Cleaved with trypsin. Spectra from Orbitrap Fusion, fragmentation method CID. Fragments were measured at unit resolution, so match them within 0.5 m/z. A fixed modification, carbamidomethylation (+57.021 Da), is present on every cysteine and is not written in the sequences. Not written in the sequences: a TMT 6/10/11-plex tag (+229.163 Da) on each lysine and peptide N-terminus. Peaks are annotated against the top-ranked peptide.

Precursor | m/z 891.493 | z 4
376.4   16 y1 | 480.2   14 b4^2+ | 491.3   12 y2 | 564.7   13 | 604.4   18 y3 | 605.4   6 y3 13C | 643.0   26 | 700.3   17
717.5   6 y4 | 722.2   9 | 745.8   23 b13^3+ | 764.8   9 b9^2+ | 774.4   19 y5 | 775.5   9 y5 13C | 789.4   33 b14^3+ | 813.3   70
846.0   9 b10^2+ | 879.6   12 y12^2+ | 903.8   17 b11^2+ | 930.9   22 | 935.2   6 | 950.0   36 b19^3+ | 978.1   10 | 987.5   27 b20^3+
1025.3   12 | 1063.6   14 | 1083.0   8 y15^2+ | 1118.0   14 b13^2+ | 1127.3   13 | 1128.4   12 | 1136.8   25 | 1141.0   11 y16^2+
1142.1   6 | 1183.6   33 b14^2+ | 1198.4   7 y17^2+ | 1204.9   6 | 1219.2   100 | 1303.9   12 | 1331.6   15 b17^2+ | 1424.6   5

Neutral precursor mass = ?
3561.943 Da, found by subtracting 1.00728 from the m/z and multiplying the difference by 4.

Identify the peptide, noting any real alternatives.
IKEEPLDDEYDKAMAPQQGLLDK (very strong, 99%)

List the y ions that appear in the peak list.
y1, y2, y3, y4, y5, y12, y15, y16 and y17.

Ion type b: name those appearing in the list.
b4, b9, b10, b11, b13, b14, b17, b19 and b20.

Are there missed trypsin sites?
Yes: after K2 and K12 (2 in all).